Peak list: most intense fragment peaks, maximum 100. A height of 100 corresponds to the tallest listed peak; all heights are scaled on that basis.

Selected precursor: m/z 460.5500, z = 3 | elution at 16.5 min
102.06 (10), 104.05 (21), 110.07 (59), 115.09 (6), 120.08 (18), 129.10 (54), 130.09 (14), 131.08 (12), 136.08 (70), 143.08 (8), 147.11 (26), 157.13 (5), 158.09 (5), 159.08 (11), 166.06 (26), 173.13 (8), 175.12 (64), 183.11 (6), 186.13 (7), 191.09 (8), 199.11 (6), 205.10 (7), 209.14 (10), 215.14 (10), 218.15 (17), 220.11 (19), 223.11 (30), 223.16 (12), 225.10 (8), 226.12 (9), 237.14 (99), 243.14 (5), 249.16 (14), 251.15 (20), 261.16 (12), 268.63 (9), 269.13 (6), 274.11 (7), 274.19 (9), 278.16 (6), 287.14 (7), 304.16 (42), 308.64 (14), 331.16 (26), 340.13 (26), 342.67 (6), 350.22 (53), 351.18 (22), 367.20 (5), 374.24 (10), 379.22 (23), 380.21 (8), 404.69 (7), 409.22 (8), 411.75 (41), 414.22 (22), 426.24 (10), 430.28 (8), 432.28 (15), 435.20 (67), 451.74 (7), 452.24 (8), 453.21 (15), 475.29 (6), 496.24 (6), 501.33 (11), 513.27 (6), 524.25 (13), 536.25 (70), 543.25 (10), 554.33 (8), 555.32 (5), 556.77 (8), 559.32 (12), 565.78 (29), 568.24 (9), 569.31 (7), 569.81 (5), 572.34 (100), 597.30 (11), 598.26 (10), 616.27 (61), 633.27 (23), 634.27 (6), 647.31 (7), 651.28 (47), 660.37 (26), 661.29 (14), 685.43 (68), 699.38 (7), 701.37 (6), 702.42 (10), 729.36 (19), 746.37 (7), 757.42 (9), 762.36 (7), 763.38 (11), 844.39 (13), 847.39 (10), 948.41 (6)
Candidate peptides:
1) YLHSDIDTMER (confidence 99%)
PTMs: none
Formula: C58H90N16O21S
Monoisotopic mass: 1378.6187 Da
Mass error: +6.8 ppm
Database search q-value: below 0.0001
Species: Nitratidesulfovibrio vulgaris
Observed mass: 1378.628 Da
Stretches of unproven order: Y1-H3, S4-D5
Peaks accounted for:
m/z 102.06: E immonium
m/z 104.05: M immonium
m/z 110.07: H immonium
m/z 136.08: Y immonium
m/z 158.09: y1-17
m/z 175.12: y1
m/z 249.16: a2
m/z 268.63: y4^2+
m/z 287.14: y2-17
m/z 304.16: y2
m/z 308.64: b5^2+
m/z 340.13: HSD internal
m/z 414.22: b3
m/z 435.20: y3
m/z 536.25: y4
m/z 543.25: y9-18^2+
m/z 598.26: b5-18
m/z 616.27: b5
m/z 633.27: y5-18
m/z 651.28: y5
m/z 701.37: a6
m/z 729.36: b6
m/z 844.39: b7
m/z 948.41: y8-18
Likely co-fragmented peptide: VHIPTLNK, charge 2, m/z 461.28; its peaks: y1 147.11, b2 237.14, y2 261.16, b3 350.22, y3 374.24, y4 475.29, y5 572.34, y6 685.43

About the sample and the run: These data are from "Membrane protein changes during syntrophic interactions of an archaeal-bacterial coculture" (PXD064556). The study's record names Nitratidesulfovibrio vulgaris str. Hildenborough and Methanococcus maripaludis S2. Sample details: material: whole cells; medium: CCMA medium, anaerobic, 37 °C; time: stationary phase. Digestion protease: trypsin. Instrument used: Orbitrap Exploris 480. Fragmentation used: HCD.